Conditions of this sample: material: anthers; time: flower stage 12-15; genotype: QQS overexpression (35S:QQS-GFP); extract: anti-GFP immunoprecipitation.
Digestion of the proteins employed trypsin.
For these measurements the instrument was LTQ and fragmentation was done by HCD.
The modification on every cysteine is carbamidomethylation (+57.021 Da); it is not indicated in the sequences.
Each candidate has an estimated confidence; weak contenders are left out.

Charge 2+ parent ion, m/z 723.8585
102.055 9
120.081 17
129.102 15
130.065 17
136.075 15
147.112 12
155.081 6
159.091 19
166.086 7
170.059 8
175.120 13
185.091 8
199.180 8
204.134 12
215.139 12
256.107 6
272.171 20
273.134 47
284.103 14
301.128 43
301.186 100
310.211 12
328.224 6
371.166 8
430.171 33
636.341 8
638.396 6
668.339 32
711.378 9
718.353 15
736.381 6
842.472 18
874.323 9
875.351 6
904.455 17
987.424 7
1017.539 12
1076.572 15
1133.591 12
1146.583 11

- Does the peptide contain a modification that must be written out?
  No modification to report.

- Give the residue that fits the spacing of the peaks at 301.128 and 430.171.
  gap=129.043; residue=glutamate (E); residue mass=129.043

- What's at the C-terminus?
  K, lysine.

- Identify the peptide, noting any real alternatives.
  NWELSVGCSIPGK
Posterior probability: 0.99
Not ruled out: n/a

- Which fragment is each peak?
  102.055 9 Imm-E
120.081 17 n/a
129.102 15 y1-H2O
130.065 17 n/a
136.075 15 n/a
147.112 12 y1
155.081 6 internal PG
159.091 19 Imm-W
166.086 7 n/a
170.059 8 n/a
175.120 13 n/a
185.091 8 n/a
199.180 8 n/a
204.134 12 y2
215.139 12 n/a
256.107 6 n/a
272.171 20 n/a
273.134 47 a2
284.103 14 b2-NH3
301.128 43 b2
301.186 100 y3
310.211 12 n/a
328.224 6 n/a
371.166 8 n/a
430.171 33 b3
636.341 8 n/a
638.396 6 n/a
668.339 32 n/a
711.378 9 n/a
718.353 15 y7
736.381 6 n/a
842.472 18 n/a
874.323 9 n/a
875.351 6 n/a
904.455 17 y9
987.424 7 n/a
1017.539 12 y10
1076.572 15 n/a
1133.591 12 n/a
1146.583 11 y11

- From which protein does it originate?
  Alpha-amylase 3, chloroplastic (AMY3, Q94A41), residues 111 to 123 (not unique: other genes encoding it, 1).